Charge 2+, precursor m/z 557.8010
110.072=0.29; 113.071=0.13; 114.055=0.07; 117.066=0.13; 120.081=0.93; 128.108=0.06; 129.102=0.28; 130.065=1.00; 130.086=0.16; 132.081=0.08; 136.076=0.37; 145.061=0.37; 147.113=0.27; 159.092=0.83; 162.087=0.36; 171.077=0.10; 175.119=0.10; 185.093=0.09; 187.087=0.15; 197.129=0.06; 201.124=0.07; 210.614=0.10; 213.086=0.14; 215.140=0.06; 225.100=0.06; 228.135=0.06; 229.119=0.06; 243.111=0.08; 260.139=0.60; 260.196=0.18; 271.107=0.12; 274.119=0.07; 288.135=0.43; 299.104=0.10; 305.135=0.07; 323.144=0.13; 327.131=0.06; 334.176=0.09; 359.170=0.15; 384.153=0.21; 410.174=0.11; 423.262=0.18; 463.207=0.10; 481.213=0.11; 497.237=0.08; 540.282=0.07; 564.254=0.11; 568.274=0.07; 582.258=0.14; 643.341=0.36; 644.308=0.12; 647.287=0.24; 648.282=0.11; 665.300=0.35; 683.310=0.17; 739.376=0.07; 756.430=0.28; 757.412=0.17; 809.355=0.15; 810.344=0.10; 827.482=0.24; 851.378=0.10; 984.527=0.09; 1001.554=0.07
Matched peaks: y1 +K (147.11), y2 +L (260.20), y3 +Y (423.26), y5 +GY (643.34), y6 +I (756.43), y7 +A (827.48), b2 +(+26)-NF (288.14), b3 +A (359.17), y1-H2O (129.10), y1-NH3 (130.09), b2-NH3 (271.11), a1 (113.07), a2 (260.14), int. IGY (334.18), int. GYY (384.15), int. IGYY (497.24), imm. F (120.08), imm. Y (136.08)
Peptide candidates:
* (+26)-NFAIGYYLK (prob. 0.80)

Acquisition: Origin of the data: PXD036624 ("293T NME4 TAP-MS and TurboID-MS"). Biological source: Homo sapiens. Enzymatic digestion was performed using trypsin. MS2 spectra: HCD, acquired on Q Exactive HF.